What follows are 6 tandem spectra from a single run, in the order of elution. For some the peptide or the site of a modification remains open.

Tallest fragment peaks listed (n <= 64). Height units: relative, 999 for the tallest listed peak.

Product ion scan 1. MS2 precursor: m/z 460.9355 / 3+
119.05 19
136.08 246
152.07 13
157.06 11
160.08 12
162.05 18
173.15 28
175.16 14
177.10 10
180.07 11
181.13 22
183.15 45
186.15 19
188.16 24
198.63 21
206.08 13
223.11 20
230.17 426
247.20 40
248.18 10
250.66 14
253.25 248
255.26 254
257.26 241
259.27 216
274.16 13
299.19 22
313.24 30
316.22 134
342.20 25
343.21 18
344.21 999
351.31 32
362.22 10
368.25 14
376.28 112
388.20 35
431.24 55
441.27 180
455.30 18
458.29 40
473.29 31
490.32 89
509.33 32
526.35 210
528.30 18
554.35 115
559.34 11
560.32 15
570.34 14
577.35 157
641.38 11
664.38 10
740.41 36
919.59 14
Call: [+229.1629]-NPSISYNK[+229.1629] 60%; or [+229.1629]-NPSIYSNK[+229.1629] 25%
Identified fragments (top candidate): {"376.28": "y1 +K[+229.1629]", "490.32": "y2 +N", "740.41": "y4 +SY", "344.21": "b1 +[+229.1629]-N", "441.27": "b2 +P", "528.30": "b3 +S", "641.38": "b4 +I", "473.29": "y2-NH3", "316.22": "a1", "136.08": "Imm-Y", "230.17": "tag ion"}

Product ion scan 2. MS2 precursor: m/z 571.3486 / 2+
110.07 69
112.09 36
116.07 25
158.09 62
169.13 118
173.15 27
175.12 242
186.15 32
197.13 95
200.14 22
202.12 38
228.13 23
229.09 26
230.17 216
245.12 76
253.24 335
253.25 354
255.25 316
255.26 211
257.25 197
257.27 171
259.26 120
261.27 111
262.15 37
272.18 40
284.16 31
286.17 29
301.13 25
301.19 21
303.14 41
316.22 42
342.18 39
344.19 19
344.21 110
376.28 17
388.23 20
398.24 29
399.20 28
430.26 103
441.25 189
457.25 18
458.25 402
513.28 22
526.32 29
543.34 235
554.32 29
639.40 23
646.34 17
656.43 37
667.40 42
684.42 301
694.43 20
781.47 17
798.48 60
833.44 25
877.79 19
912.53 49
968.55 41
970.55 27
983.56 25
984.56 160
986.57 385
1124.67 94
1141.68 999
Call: [+229.1629]-NNIIPVSR 85%
Precursor error: +0.7 ppm; Intensity explained: 34%; Bonds covered: 6 of 7
Identified fragments: {"175.12": "y1 +R", "262.15": "y2 +S", "798.48": "y7", "344.21": "b1 +[+229.1629]-N", "458.25": "b2 +N", "684.42": "b4 +II", "781.47": "b5 +P", "158.09": "y1-NH3", "245.12": "y2-NH3", "344.19": "y3-NH3", "441.25": "y4-NH3", "554.32": "b3-NH3", "667.40": "b4-NH3", "316.22": "a1", "430.26": "a2", "543.34": "a3", "656.43": "a4", "284.16": "int. PVS", "112.09": "Imm-R-NH3", "230.17": "tag ion"}

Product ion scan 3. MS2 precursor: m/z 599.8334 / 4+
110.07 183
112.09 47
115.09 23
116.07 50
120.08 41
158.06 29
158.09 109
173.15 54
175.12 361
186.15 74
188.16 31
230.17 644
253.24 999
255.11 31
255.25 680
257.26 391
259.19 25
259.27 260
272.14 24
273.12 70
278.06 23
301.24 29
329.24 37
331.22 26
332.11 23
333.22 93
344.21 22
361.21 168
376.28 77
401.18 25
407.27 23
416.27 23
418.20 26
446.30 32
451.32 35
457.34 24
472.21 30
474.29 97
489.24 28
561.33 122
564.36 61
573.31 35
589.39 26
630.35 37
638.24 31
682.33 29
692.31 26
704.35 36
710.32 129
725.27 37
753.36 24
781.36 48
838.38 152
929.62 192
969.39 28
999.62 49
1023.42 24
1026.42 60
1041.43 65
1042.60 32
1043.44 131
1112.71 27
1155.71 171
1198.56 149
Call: [+229.1629]-VSVGK[+229.1629]PEHTDALMNGLNR 85%
Precursor error: -0.1 ppm; Intensity explained: 28%; Bonds covered: 7 of 17
Identified fragments: {"175.12": "y1 +R", "573.31": "y5", "704.35": "y6 +M", "329.24": "b1 +[+229.1629]-V", "416.27": "b2 +S", "929.62": "b5 +VGK[+229.1629]", "1155.71": "b7 +PE", "158.09": "y1-NH3", "272.14": "y2-NH3", "301.24": "a1", "110.07": "Imm-H", "112.09": "Imm-R-NH3", "230.17": "tag ion"}

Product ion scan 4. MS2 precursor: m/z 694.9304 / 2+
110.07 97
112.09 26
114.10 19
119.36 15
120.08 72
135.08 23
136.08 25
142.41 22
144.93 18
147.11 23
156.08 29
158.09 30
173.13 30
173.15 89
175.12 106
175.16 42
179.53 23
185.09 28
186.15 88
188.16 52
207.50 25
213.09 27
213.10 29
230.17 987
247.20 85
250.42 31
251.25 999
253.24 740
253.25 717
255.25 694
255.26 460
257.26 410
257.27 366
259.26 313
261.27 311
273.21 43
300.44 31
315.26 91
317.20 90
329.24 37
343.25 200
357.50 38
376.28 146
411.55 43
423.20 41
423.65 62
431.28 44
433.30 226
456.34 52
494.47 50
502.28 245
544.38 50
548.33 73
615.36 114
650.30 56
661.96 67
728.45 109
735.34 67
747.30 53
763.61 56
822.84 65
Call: [+229.1629]-SANLLIDGK[+229.1629] 85%
Precursor error: +1.6 ppm; Intensity explained: 22%; Bonds covered: 7 of 8
Identified fragments: {"376.28": "y1 +K[+229.1629]", "433.30": "y2 +G", "548.33": "y3 +D", "317.20": "b1 +[+229.1629]-S", "502.28": "b3 +AN", "615.36": "b4 +L", "728.45": "b5 +L", "230.17": "tag ion"}

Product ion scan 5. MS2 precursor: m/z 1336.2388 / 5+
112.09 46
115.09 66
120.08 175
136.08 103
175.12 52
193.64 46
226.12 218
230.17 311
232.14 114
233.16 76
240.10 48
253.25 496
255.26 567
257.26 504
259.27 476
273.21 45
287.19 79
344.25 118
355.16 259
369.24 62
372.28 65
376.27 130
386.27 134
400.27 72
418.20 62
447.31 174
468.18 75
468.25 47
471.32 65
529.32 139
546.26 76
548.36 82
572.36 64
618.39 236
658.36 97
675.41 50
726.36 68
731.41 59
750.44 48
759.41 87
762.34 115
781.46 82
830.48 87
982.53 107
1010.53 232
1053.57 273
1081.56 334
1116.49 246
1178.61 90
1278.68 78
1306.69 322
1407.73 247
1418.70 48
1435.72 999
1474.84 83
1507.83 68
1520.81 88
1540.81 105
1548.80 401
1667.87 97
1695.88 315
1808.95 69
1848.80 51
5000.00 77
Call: not identified

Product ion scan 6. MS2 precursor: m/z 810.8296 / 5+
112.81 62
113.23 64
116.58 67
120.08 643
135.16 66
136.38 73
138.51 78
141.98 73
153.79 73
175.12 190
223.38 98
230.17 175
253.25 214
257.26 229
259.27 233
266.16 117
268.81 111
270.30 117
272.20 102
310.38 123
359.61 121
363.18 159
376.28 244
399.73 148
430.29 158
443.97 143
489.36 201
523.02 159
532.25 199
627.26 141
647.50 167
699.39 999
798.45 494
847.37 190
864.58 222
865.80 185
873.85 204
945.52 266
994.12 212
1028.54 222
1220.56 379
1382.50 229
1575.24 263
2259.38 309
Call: no reliable match

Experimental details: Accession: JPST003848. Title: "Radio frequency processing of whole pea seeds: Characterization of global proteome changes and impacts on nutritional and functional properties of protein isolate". Sampled organism(s): Lathyrus oleraceus subsp. oleraceus. Yellow pea seeds were treated with radio frequency processing and the protein isolate was analysed by TMT-labelled global proteomics. Runs are fractions of two TMT plexes; the mixed conditions are labelled within each run. Sample conditions: material: seed protein isolate. The proteins were cleaved with trypsin. MS used: Q Exactive.